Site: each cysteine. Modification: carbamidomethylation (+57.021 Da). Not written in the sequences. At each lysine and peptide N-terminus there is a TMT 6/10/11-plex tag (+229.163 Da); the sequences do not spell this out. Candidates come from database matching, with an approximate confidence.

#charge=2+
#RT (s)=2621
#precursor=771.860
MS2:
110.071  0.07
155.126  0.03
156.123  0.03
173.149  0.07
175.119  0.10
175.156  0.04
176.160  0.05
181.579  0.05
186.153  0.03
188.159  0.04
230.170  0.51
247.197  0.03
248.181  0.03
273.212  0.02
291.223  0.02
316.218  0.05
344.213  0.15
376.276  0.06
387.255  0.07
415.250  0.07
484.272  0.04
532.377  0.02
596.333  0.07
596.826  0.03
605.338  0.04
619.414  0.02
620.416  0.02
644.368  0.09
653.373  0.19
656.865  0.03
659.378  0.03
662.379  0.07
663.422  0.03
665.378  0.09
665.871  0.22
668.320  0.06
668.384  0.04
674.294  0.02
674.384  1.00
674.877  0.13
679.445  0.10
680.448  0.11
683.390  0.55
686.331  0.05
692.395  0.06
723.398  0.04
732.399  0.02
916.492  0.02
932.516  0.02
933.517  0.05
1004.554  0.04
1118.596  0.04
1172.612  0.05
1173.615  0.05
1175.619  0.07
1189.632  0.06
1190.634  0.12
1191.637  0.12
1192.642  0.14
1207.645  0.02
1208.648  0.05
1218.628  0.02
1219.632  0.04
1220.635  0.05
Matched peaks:
175.119 → y1
532.377 → y2
679.445 → y3
344.213 → b1
415.250 → b2
484.272 → b3-H3PO4
316.218 → a1
387.255 → a2
230.170 → intact tag
Peptide matches:
1) NAS[Phospho]S[Phospho]DFKR | 0.90
Modified residues: phosphorylation on S3 and phosphorylation on S4 | Elemental formula: C54[13C]8H103N15[15N]2O24P2 | Monoisotopic mass: 1541.7046 Da | Matched intensity: 20% | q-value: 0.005 | Protein: Serine/arginine-rich splicing factor 4 (PF3D7_1022400, Q8IJI0) | Residues: 366-373 | Observed mass: 1541.705 Da

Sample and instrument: The origin of the sample is Plasmodium falciparum 3D7. Protease for the digest: trypsin. Note that the data were acquired on Orbitrap Eclipse with HCD fragmentation.